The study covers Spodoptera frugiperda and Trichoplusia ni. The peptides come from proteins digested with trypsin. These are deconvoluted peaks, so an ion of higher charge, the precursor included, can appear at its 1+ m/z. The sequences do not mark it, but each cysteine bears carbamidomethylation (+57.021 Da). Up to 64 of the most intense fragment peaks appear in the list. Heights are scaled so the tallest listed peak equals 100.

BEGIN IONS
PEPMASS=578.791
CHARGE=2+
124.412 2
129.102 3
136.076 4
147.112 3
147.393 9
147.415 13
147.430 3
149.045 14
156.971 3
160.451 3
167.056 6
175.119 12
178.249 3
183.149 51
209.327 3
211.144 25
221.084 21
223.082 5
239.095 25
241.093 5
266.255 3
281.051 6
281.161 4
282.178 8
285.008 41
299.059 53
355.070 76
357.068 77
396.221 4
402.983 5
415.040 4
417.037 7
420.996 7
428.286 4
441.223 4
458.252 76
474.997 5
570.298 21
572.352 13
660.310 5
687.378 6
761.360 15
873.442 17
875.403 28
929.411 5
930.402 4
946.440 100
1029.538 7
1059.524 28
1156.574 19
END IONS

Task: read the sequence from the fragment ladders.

Precursor record: m/z 578.791 | charge 2+ | neutral mass 1155.567 Da.

Here is the y series, read from the C-terminus and starting from water plus a proton (19.018):
y1 175.119: +156.101 = R
y3 458.252: +283.133 = a gap that may be P + W (this step gives no order)
y5 660.310: +202.058 = a gap that may be A + M, or D + S (this step gives no order)
y6 761.360: +101.050 = T
y7 875.403: +114.043 = N
y8 946.440: +71.037 = A
y9 1059.524: +113.084 = L/I
What is left from the last y ion to MH+: 97.05 = P

Starting from a proton (1.007), the b series reads from the N-terminus:
b2 211.144: +210.137 = a gap that may be L/I + P (this step gives no order)
b4 396.221: +185.077 = a gap that may be A + N, or G + Q (this step gives no order)

That gives PLANT[202.058 Da][283.133 Da]R; these steps do not settle the rest. L stands for leucine or isoleucine, which have the same mass.

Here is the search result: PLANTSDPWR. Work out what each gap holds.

- SD: calculated 202.059, observed 202.058
- PW: calculated 283.132, observed 283.133
Calculated mass 1155.567 Da; observed 1155.567 Da.

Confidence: firm, 99%
Explained peaks: 175.119 [y(1)], 183.149 [a(2)], 211.144 [b(2)], 396.221 [b(4)], 441.223 [y(3)-NH3], 458.252 [y(3)], 660.310 [y(5)], 761.360 [y(6)], 875.403 [y(7)], 929.411 [y(8)-NH3], 946.440 [y(8)], 1059.524 [y(9)], 1156.574 [precursor]